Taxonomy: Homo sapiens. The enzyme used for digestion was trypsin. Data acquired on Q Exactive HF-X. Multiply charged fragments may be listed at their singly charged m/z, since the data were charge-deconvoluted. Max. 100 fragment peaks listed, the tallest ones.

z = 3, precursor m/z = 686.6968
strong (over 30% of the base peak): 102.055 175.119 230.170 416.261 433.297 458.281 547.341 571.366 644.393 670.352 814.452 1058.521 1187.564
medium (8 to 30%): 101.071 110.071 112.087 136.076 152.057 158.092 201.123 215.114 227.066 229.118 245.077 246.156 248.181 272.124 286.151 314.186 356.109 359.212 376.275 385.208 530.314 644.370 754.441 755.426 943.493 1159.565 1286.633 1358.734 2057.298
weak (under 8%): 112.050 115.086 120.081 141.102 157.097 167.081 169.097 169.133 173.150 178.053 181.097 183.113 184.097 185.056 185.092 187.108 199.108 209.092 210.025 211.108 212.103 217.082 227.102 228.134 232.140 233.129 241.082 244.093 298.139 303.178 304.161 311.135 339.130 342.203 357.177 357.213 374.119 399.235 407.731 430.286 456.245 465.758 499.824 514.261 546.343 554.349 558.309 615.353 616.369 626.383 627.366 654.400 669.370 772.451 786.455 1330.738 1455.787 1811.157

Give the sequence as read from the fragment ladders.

Precursor (3+) at m/z 686.6968: neutral mass 2057.069 Da.

y ladder from the C-terminus, baseline water + proton = 19.018:
y1 376.275: +357.257 = K(+229.16)
y2 433.297: +57.022 = G
y3 547.341: +114.044 = N
y4 644.393: +97.052 = P
y5 772.451: +128.058 = Q
MH+ minus the last y ion: 1285.62 = a gap, left open

Take a proton (1.007) as the start and read the b series from the N-terminus:
b1 359.212: +358.205 = E with the terminal +229.16
b2 458.281: +99.069 = V
b3 571.366: +113.085 = L/I
b5 814.452: +243.086 = a gap (could be D + Q, or E + N, or G + W, in either order)
b6 943.493: +129.041 = E
b7 1058.521: +115.028 = D
b8 1187.564: +129.043 = E
b9 1286.633: +99.069 = V

These steps get as far as (tmt)-EVL[gap 243.086]EDEVQPNGK(tmt), leaving the gaps open. L is written for L/I.

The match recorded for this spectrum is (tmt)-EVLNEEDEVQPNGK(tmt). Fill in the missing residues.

NE accounts for the 243.086 gap (calc. 243.086).
The peptide's calculated mass is 2057.068 Da.

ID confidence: 0.99
Peak assignments:
ion	m/z
immonium Q	101.071
immonium E	102.055
cleaved tag	230.170
y4-NH3++	314.186
int EED-H2O	356.109
int LNE	357.177
b1	359.212
int EED	374.119
y1	376.275
a2	430.286
y2	433.297
int VLNE	456.245
b2	458.281
y3-NH3	530.314
y3	547.341
b3	571.366
y4-H2O	626.383
y4-NH3	627.366
y4	644.393
y5-NH3	755.426
y5	772.451
a5	786.455
b5	814.452
b6	943.493
b7	1058.521
a8	1159.565
b8	1187.564
b9	1286.633